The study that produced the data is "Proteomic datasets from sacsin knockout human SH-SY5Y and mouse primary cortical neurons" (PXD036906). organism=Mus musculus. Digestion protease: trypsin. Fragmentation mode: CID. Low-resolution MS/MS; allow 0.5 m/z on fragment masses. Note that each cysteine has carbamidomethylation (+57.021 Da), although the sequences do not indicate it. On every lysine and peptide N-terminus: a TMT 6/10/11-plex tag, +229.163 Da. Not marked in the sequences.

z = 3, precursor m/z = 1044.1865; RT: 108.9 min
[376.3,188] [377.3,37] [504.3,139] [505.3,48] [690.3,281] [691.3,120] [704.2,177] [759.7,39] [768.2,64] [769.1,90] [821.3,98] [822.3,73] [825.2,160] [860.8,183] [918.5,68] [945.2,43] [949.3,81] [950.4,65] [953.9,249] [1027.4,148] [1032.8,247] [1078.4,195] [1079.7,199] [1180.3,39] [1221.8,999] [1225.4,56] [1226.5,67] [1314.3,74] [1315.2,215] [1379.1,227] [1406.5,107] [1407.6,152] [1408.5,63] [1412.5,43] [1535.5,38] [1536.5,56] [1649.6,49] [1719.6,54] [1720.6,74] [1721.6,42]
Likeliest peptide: FQDSEEITNIELADAFEQMWQK, near certain
PTMs: only the fixed ones | Elemental formula: C134[13C]8H214N30[15N]2O45S | Source protein: GPI-anchor transamidase (Pigk, Q9CXY9) | Location: 172-193 | Stretches of unproven order: F1-I10, D14-A15, F16-E17
Peak assignments:
376.3: y1
377.3: y1+i
504.3: y2
690.3: y3
691.3: y3+i
704.2: b10²⁺
768.2: b11²⁺
821.3: y4
825.2: b12²⁺
860.8: b13²⁺
949.3: y5
953.9: b15²⁺
1027.4: y15²⁺ or b16²⁺
1078.4: b7 or y6
1225.4: y7
1406.5: b10
1535.5: b11
1719.6: b13